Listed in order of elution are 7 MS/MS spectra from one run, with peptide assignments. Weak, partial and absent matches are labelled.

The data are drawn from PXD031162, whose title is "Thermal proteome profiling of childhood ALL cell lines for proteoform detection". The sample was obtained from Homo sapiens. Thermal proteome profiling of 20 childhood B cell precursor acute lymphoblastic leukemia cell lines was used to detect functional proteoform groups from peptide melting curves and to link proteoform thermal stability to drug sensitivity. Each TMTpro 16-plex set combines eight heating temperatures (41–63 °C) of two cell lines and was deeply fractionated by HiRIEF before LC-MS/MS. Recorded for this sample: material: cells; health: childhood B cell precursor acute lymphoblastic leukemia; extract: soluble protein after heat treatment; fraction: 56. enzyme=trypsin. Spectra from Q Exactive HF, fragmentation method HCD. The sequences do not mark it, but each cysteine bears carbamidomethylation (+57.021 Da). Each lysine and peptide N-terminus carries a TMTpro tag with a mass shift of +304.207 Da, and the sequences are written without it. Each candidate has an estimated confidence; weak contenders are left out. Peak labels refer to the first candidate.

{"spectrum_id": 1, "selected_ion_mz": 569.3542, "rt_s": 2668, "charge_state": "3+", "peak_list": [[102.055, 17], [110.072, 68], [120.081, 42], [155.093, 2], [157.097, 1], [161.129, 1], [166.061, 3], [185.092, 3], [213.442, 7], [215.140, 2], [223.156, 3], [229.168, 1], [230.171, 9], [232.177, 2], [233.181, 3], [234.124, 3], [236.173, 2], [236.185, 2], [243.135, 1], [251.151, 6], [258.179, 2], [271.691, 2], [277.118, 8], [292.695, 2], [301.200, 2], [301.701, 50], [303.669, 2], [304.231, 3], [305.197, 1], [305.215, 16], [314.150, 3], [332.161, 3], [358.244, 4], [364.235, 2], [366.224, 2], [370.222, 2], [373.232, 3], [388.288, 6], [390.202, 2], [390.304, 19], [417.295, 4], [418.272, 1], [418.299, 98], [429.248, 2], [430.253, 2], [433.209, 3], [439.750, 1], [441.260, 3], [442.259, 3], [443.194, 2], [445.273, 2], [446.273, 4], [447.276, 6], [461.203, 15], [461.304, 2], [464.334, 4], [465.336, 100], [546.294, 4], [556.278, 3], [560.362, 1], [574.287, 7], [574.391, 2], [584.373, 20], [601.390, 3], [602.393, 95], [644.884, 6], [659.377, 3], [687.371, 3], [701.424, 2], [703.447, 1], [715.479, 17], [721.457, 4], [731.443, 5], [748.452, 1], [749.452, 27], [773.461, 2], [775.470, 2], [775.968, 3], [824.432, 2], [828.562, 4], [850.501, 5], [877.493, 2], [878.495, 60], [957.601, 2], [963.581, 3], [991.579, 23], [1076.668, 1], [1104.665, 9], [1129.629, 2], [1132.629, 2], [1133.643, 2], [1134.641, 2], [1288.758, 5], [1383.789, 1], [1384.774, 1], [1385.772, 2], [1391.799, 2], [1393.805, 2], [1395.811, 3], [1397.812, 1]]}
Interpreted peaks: nothing assigned
ID: no reliable match

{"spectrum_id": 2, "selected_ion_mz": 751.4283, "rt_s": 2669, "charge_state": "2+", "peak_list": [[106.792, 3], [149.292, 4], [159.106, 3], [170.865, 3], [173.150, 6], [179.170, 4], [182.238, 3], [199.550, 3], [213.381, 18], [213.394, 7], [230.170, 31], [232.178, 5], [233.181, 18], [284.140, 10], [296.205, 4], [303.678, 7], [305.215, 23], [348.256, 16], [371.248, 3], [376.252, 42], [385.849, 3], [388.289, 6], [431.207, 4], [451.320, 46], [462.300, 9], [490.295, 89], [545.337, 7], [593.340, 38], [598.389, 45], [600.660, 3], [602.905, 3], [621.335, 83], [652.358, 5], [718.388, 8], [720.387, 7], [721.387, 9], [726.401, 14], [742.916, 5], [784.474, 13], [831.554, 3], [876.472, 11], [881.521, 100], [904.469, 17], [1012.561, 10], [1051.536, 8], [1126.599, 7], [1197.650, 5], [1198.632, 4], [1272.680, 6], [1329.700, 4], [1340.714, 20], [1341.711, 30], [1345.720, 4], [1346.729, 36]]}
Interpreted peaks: 284.140 -> PW internal; 305.215 -> cleaved tag; 348.256 -> a1; 376.252 -> b1; 431.207 -> PWF internal; 451.320 -> y1; 462.300 -> a2; 490.295 -> b2; 593.340 -> a3; 598.389 -> y2; 621.335 -> b3; 718.388 -> b4; 742.916 -> prec-NH3^2+; 784.474 -> y3; 876.472 -> a5; 881.521 -> y4; 904.469 -> b5; 1012.561 -> y5; 1051.536 -> b6; 1126.599 -> y6
ID: ANMPWFK 0.99
Mods: only the fixed ones
Mass error: +0.8 ppm
Backbone bonds with an ion: 6 of 6
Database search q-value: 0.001
Residues whose order the peaks leave open: none

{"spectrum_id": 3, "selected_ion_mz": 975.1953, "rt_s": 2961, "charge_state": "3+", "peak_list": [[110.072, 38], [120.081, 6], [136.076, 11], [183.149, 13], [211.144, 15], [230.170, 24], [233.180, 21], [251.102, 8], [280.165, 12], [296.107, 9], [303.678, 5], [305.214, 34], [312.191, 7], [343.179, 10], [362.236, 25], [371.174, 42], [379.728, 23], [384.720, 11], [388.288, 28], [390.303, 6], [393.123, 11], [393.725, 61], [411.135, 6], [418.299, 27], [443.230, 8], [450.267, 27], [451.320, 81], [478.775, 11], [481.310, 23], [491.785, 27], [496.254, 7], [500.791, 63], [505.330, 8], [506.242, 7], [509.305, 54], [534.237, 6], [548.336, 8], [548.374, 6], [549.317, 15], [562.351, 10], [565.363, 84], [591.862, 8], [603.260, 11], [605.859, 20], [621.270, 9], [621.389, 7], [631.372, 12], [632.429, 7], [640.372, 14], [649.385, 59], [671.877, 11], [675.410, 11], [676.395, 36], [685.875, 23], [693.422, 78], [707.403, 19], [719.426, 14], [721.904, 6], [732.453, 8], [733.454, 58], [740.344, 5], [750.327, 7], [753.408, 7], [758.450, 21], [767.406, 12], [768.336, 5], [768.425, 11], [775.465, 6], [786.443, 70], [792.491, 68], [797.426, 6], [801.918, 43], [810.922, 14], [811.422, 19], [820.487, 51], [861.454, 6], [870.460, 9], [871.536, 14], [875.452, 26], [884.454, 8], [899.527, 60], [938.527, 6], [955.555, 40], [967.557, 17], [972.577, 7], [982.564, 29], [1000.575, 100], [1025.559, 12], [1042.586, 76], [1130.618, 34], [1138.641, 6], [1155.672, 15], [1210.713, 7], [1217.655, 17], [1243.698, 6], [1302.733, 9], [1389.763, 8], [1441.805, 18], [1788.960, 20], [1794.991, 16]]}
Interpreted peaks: 110.072 -> immonium H; 120.081 -> immonium F; 136.076 -> immonium Y; 183.149 -> PL-CO internal; 211.144 -> PL internal; 251.102 -> YS internal; 305.214 -> cleaved tag; 312.191 -> LTP internal; 371.174 -> PLC internal; 384.720 -> b5-H2O^2+; 390.303 -> a1; 393.123 -> CYS-H2O internal; 393.725 -> b5^2+; 411.135 -> CYS internal; 418.299 -> b1; 450.267 -> b6^2+; 451.320 -> y1; 491.785 -> b7-H2O^2+; 500.791 -> b7^2+; 505.330 -> b2; 534.237 -> PLCY internal; 548.336 -> y2-NH3; 549.317 -> b8^2+; 562.351 -> b3; 565.363 -> y2; 605.859 -> b9^2+; 621.270 -> PLCYS internal; 621.389 -> a4; 631.372 -> b4-H2O; 649.385 -> b4; 675.410 -> y3-H2O; 676.395 -> y3-NH3; 685.875 -> b10^2+; 693.422 -> y3; 758.450 -> a5; 767.406 -> b11^2+; 768.336 -> PLCYSF internal; 775.465 -> y4-NH3; 786.443 -> b5; 792.491 -> y4; 801.918 -> b12-H2O^2+; 810.922 -> b12^2+; 811.422 -> b12^2+ isotope; 871.536 -> a6; 875.452 -> b13-H2O^2+; 884.454 -> b13^2+; 899.527 -> b6; 938.527 -> y5-NH3; 955.555 -> y5; 972.577 -> a7; 982.564 -> b7-H2O; 1000.575 -> b7; 1025.559 -> y6-NH3; 1042.586 -> y6; 1138.641 -> y7-NH3; 1155.672 -> y7; 1210.713 -> b9; 1302.733 -> y8; 1389.763 -> y9
ID: LSGSHLTPLCYSFISYVQNK picked at isotope +1 0.99
Mods: only the fixed ones
Backbone bonds with an ion: 19 of 19
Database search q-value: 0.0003
Residues whose order the peaks leave open: none

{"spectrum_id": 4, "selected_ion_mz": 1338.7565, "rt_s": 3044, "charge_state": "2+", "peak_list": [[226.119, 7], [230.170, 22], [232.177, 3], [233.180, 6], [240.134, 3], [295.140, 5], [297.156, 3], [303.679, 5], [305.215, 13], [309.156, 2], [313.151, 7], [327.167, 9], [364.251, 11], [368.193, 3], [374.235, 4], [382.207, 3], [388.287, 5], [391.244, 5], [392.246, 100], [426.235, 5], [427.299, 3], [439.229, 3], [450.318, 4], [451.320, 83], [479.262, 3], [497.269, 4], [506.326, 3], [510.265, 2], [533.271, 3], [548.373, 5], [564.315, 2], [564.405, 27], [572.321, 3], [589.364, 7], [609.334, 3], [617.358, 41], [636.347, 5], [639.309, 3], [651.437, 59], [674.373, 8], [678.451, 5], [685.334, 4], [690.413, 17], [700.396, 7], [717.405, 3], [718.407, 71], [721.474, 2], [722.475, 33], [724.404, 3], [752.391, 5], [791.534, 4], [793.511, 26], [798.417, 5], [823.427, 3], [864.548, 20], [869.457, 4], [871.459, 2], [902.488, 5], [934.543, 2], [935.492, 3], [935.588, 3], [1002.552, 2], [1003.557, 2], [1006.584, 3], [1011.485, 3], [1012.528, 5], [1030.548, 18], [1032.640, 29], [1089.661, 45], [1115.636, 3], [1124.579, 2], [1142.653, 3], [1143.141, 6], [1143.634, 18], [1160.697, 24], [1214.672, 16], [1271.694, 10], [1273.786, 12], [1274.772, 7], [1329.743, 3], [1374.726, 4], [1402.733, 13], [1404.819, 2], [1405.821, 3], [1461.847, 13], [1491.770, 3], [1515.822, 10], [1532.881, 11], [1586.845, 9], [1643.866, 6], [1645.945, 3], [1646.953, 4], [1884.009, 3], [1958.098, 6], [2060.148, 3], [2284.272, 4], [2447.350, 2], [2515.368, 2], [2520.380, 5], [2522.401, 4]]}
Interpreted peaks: 226.119 -> PQ internal; 240.134 -> PAA internal; 295.140 -> PSQ-H2O internal; 297.156 -> AGPA internal; 305.215 -> cleaved tag; 309.156 -> PQT-H2O internal; 313.151 -> PSQ internal; 327.167 -> PQT internal; 364.251 -> a1; 382.207 -> PAAAA internal; 392.246 -> b1; 426.235 -> PSQL internal; 451.320 -> y1; 497.269 -> PSQLA internal; 564.405 -> y2; 589.364 -> a3; 617.358 -> b3; 639.309 -> PQTPSQ internal; 651.437 -> y3; 690.413 -> a4; 700.396 -> b4-H2O; 718.407 -> b4; 722.475 -> y4; 793.511 -> y5; 864.548 -> y6; 902.488 -> b6; 935.588 -> y7; 1002.552 -> a7; 1003.557 -> a7 isotope; 1030.548 -> b7; 1032.640 -> y8; 1089.661 -> y9; 1115.636 -> a8; 1143.634 -> b8; 1160.697 -> y10; 1214.672 -> b9; 1271.694 -> b10; 1273.786 -> y11; 1329.743 -> prec-NH3^2+; 1402.733 -> b11; 1404.819 -> y12; 1405.821 -> y12 isotope; 1461.847 -> y13; 1515.822 -> b12; 1532.881 -> y14; 1586.845 -> b13; 1643.866 -> b14; 1958.098 -> y18; 2284.272 -> y21
ID: SPQTPSQLAGMLAGPAAAASIK picked at isotope +1 0.99
Mods: only the fixed ones
Backbone bonds with an ion: 19 of 21
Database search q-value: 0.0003
Residues whose order the peaks leave open: P2-Q3, P5-S6

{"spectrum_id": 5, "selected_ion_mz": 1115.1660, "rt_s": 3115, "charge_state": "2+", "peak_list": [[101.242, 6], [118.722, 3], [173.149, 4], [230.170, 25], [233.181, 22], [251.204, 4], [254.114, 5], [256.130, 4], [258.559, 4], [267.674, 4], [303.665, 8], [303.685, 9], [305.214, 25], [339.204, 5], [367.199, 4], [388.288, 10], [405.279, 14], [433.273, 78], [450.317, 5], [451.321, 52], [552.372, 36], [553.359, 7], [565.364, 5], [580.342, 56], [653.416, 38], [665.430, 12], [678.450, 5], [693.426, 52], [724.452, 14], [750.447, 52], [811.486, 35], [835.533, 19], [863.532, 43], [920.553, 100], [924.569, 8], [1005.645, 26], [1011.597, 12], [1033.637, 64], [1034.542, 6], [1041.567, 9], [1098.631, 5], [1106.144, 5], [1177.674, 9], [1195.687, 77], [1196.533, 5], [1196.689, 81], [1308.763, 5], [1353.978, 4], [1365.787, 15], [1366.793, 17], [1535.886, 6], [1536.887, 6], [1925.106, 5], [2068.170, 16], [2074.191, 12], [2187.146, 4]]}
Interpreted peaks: 305.214 -> cleaved tag; 405.279 -> a1; 433.273 -> b1; 451.321 -> y1; 552.372 -> y2; 580.342 -> b2; 653.416 -> y3; 665.430 -> a3; 693.426 -> b3; 724.452 -> y4; 750.447 -> b4; 811.486 -> y5; 835.533 -> a5; 863.532 -> b5; 920.553 -> b6; 924.569 -> y6; 1005.645 -> a7; 1011.597 -> y7; 1033.637 -> b7; 1098.631 -> y8; 1106.144 -> prec-NH3^2+; 1177.674 -> y9-H2O; 1195.687 -> y9; 1196.689 -> y9 isotope; 1308.763 -> y10; 1365.787 -> y11; 1366.793 -> y11 isotope; 1535.886 -> y13; 1536.887 -> y13 isotope
ID: QFLGLGIPSSLSATTK picked at isotope +1 0.99
Mods: only the fixed ones
Backbone bonds with an ion: 15 of 15
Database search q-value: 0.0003
Residues whose order the peaks leave open: none

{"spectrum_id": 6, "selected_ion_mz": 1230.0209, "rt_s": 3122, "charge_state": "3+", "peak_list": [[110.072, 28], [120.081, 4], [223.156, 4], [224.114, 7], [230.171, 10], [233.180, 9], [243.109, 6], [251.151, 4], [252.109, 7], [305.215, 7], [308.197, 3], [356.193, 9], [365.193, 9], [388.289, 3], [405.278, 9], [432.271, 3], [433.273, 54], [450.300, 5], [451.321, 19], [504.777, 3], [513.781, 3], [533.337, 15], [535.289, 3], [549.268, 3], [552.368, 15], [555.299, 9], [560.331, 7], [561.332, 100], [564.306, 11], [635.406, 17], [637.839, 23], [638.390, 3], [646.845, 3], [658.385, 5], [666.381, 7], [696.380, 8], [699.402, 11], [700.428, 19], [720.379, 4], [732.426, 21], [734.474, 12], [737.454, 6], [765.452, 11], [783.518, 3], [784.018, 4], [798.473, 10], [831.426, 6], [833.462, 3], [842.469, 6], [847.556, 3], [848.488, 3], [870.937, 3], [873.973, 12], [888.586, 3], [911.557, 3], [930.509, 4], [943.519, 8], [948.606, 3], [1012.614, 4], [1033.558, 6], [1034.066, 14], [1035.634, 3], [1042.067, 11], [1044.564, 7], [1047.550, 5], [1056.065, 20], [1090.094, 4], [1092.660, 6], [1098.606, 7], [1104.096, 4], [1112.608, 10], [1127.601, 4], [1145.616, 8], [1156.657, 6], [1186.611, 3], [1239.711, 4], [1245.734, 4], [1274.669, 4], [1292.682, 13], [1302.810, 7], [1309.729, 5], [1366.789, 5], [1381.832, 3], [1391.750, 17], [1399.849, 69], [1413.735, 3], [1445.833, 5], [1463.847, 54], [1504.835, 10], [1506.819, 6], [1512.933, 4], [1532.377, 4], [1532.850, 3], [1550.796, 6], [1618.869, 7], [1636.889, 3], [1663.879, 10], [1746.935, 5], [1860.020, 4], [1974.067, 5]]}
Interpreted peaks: 110.072 -> immonium H; 120.081 -> immonium F; 223.156 -> HL-CO internal; 224.114 -> NH-CO internal; 243.109 -> NQ internal; 251.151 -> HL internal; 252.109 -> NH internal; 305.215 -> cleaved tag; 308.197 -> LPP internal; 356.193 -> LNQ internal; 365.193 -> INH internal; 405.278 -> a1; 433.273 -> b1; 451.321 -> y1; 533.337 -> a2; 552.368 -> y2; 561.332 -> b2; 635.406 -> y3-CH4SO; 658.385 -> b3; 699.402 -> y3; 700.428 -> y11-CH4SO^2+; 732.426 -> y11^2+; 734.474 -> y4-CH4SO; 798.473 -> y4; 842.469 -> b5; 847.556 -> y5-CH4SO; 848.488 -> y13-H2O^2+; 911.557 -> y5; 943.519 -> b6; 948.606 -> y6-CH4SO; 1035.634 -> y7-CH4SO; 1044.564 -> b7; 1047.550 -> b16-NH3^2+; 1056.065 -> b16^2+; 1092.660 -> y8-CH4SO; 1104.096 -> b17-NH3^2+; 1112.608 -> b17^2+; 1127.601 -> b8-H2O; 1145.616 -> b8; 1156.657 -> y8; 1274.669 -> b9-H2O; 1292.682 -> b9; 1366.789 -> y10; 1391.750 -> b10; 1399.849 -> y11-CH4SO; 1445.833 -> y11-H2O; 1463.847 -> y11; 1504.835 -> b11; 1506.819 -> y25-NH3^2+; 1512.933 -> y12-CH4SO; 1618.869 -> b12; 1746.935 -> b13; 1860.020 -> b14; 1974.067 -> b15
ID: QQPPSTTTFVLNQINHLPPLGSTIVM(ox)TK picked at isotope +1 0.99
Mods: oxidation on M26
Backbone bonds with an ion: 23 of 27
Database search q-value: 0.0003
Residues whose order the peaks leave open: P4-S5, P19-L20, G21-T23

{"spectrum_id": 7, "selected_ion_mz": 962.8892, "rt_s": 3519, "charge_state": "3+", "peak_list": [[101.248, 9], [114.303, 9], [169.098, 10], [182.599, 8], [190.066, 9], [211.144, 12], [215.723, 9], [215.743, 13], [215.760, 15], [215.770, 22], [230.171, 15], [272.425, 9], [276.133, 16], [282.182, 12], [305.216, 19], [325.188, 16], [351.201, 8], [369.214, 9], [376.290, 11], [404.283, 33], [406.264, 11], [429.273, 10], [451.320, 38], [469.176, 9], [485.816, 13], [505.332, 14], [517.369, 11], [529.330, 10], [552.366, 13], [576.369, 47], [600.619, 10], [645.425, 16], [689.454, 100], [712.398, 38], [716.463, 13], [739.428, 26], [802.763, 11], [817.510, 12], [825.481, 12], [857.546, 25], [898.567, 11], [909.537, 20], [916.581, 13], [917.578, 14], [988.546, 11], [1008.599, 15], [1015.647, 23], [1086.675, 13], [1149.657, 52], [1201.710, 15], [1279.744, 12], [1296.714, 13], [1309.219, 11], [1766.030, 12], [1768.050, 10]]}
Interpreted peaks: 282.182 -> AIP internal; 305.216 -> cleaved tag; 325.188 -> PLN internal; 369.214 -> PALS internal; 406.264 -> b1; 451.320 -> y1; 505.332 -> b2; 552.366 -> y2; 576.369 -> b3; 689.454 -> b4; 712.398 -> y3; 825.481 -> y4; 857.546 -> b6; 1149.657 -> y7; 1201.710 -> b10; 1296.714 -> y8
ID: TVAIPALSSGIFQFPLNLCTK picked at isotope +1 0.99
Mods: only the fixed ones
Backbone bonds with an ion: 12 of 20
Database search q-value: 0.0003
Residues whose order the peaks leave open: P5-A6, L7-G10, I11-Q13, P15-N17